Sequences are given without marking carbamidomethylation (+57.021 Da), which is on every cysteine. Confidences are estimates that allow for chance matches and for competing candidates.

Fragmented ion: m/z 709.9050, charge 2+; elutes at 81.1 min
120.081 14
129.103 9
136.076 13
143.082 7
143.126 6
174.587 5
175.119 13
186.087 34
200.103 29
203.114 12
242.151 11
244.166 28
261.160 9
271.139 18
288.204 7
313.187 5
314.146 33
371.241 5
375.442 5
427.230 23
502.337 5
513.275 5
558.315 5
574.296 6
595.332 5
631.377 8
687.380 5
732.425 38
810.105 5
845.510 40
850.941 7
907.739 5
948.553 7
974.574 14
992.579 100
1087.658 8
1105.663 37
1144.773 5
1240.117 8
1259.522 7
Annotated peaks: 120.081 is immonium F, 175.119 is y1, 186.087 is b2, 200.103 is int(AQ), 242.151 is int(QI), 261.160 is int(IF), 288.204 is y2, 313.187 is int(AQI), 314.146 is b3, 371.241 is y3-H2O, 427.230 is b4, 502.337 is y4, 574.296 is b5, 631.377 is y5, 687.380 is b6, 732.425 is y6, 845.510 is y7, 974.574 is y8-H2O, 992.579 is y8, 1087.658 is y9-H2O, 1105.663 is y9
Peptide call: (carb)-AAQIFITELTLR (confidence 99%)
Molecular formula: C64H107N17O19
Monoisotopic mass: 1417.7929 Da
Share of listed intensity explained: 74%
Bonds covered: 9 of 11
Source protein: Nuclear transcription factor Y subunit gamma (NFYC, Q13952)
Residues: 72-83
Organism: Homo sapiens
Residues the ladder does not order: A1-A2, L9-T10

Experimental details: Biological source: Homo sapiens. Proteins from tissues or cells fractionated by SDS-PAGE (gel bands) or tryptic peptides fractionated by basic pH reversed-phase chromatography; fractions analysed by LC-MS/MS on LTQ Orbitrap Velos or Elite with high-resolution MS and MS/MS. Recorded for this sample: clinical group: histologically normal; time: adult; material: CD4+ T cells; extract: basic reversed-phase peptide fractionation; method: basic reversed-phase fractionation, LTQ Orbitrap Elite; fraction: 02. The protease here was trypsin. The method of fragmentation was HCD.